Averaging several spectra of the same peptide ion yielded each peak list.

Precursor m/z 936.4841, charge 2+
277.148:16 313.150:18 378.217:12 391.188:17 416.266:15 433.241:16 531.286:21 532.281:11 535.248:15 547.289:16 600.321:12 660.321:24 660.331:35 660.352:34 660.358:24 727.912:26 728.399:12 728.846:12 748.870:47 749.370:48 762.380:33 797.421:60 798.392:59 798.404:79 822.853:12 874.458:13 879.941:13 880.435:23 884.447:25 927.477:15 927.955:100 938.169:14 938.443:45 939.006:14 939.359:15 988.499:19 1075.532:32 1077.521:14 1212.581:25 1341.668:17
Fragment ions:
y3 416.266
y4 531.286
y5 660.331
y7 874.458
y8 988.499
y9 1075.532
y10 1212.581
y13(2+) 748.870
y14(2+) 798.404
y15(2+) 879.941
b2 277.148
b4 433.241
b5 547.289
b6 660.358
b7 797.421
b8 884.447
b12 1341.668
b13(2+) 728.846
parent-18(2+) 927.477
parent-17(2+) 927.955
y4+i 532.281
y13(2+)+i 749.370
y15(2+)+i 880.435
Putative peptide: LYVGNLHSNITEDQLR - very high
Mods: none
Theoretical neutral mass: 1870.9537 Da
Intensity explained: 65%
Bonds covered: 12 of 15
Order not fixed by the main ion series: I10-T11, Q14-R16

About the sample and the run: Origin (species): Zea mays. MS2 fragmentation method: CID.